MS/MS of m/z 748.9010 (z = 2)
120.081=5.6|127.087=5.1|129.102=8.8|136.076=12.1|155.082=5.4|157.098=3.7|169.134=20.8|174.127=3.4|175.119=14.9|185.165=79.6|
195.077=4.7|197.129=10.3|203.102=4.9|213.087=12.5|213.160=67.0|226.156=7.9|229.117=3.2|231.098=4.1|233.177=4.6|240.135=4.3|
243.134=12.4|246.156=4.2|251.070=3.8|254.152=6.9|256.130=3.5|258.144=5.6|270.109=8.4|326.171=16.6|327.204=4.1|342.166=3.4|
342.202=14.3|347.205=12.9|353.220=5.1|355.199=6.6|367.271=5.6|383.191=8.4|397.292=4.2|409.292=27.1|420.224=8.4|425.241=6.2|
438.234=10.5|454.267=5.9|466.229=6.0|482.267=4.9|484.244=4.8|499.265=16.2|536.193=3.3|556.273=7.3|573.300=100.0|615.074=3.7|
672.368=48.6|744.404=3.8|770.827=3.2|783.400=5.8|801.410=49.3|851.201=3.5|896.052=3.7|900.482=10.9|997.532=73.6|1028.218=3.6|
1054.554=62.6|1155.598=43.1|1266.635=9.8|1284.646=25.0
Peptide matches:
1) VLETGPVEVPETAR (0.99)
Elemental formula: C65H109N17O23; Intensity explained: 80%; Backbone bonds with an ion: 11 of 13; Organism: Salpingoeca rosetta
Annotated peaks: y1 = 175.119, y2 = 246.156, y3 = 347.205, y5 = 573.300, y6 = 672.368, y7 = 801.410, y8 = 900.482, y9 = 997.532, y9^2+ = 499.265, y10 = 1054.554, y11 = 1155.598, y12 = 1284.646, b2 = 213.160, b3 = 342.202, y5-17 = 556.273, y7-18 = 783.400, y12-18 = 1266.635, b4-18 = 425.241, a2 = 185.165, internal GP-28 = 127.087, internal GP = 155.082, internal PV-28 = 169.134, internal PV = 197.129, internal ET-28 = 203.102, internal ET-18 = 213.087, internal VE = 229.117, internal ET = 231.098, internal LE = 243.134, internal GPV = 254.152, internal TGP = 256.130, internal PVE = 326.171, internal TGPV = 355.199, internal GPVE = 383.191

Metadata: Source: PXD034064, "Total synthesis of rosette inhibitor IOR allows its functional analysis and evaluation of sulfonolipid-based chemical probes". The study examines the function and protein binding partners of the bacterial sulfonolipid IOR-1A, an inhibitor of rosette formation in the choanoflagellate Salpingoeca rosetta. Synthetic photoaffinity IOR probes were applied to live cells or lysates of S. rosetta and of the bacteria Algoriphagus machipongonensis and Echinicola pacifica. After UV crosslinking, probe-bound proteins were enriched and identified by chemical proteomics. The enzyme used for digestion was trypsin.